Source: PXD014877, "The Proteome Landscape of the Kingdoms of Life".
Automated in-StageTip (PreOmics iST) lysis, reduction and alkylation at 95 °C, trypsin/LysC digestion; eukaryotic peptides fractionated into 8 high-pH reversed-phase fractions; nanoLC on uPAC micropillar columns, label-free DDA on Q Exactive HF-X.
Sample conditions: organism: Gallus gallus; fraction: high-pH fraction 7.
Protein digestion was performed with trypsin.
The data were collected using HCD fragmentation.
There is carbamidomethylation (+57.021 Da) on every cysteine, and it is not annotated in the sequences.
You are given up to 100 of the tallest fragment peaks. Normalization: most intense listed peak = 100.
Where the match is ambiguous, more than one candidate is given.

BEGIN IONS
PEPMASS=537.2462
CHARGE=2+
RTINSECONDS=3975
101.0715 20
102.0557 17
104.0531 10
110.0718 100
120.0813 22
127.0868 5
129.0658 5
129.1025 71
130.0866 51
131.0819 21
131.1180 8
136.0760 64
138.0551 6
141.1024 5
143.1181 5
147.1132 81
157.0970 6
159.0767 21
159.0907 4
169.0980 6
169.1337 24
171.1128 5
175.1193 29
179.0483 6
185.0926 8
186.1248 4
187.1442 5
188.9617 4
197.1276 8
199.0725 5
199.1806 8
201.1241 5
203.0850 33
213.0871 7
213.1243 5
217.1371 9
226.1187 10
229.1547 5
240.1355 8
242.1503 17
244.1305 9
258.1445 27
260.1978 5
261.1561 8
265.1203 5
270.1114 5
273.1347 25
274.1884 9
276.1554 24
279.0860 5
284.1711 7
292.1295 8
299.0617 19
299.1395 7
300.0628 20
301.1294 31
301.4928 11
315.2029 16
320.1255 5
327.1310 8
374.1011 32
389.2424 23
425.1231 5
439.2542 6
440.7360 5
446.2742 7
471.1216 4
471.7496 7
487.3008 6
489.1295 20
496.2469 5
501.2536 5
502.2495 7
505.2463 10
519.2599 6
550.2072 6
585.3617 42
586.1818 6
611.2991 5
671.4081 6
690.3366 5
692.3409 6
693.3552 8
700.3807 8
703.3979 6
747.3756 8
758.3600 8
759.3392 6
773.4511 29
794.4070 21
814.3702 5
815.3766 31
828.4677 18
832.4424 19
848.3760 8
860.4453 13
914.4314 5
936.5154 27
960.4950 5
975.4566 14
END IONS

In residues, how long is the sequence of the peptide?
Peptide length = 9 residues.

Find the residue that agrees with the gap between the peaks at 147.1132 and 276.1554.
A difference of 129.0422 is observed; it matches glutamate (E), residue mass 129.0426.

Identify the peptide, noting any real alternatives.
[Gln->pyro-Glu]-QDM[Oxidation]DPVLEK - 0.99

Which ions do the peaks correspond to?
[(147.11, "y1"), (276.16, "y2"), (389.24, "y3"), (585.36, "y5"), (374.10, "b3"), (489.13, "b4"), (586.18, "b5"), (129.10, "y1-H2O"), (130.09, "y1-NH3"), (258.14, "y2-H2O"), (471.12, "b4-H2O"), (199.07, "a2"), (505.25, "p-CH4SO++"), (439.25, "int(PVLE)"), (101.07, "imm(Q)"), (102.06, "imm(E)"), (104.05, "imm(M)")]

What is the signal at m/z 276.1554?
m/z 276.1554 corresponds to y2, i.e. the last 2 residues (EK), charge 1+.

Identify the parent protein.
SRP receptor alpha subunit (SRPRA, A0A8V0ZYL0, Gallus gallus), residues 342 to 350.